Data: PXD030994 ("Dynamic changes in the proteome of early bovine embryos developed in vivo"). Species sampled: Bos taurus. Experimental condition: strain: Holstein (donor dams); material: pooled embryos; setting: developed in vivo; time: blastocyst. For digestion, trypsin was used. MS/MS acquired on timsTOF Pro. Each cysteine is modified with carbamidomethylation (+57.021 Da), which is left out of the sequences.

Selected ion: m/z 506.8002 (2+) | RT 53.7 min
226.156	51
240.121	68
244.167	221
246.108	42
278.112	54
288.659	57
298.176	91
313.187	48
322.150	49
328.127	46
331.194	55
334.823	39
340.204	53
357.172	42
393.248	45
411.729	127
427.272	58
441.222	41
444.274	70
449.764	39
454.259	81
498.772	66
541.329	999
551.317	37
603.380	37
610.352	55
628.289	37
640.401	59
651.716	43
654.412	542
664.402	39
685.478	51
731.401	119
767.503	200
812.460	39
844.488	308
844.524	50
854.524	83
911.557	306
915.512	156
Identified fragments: 244.167 -> y2, 444.274 -> y4, 541.329 -> y5, 654.412 -> y6, 767.503 -> y7, 854.524 -> y8, 911.557 -> y9, 246.108 -> b3, 226.156 -> y2-H2O, 454.259 -> b5-H2O, 551.317 -> b6-H2O, 298.176 -> int LPS
Possible peptides:
  TGSILPSLPK (highly likely)
Theoretical neutral mass: 1011.5964 Da
Precursor error: -10.5 ppm
Explained intensity: 59%
Protein's organism: Bos taurus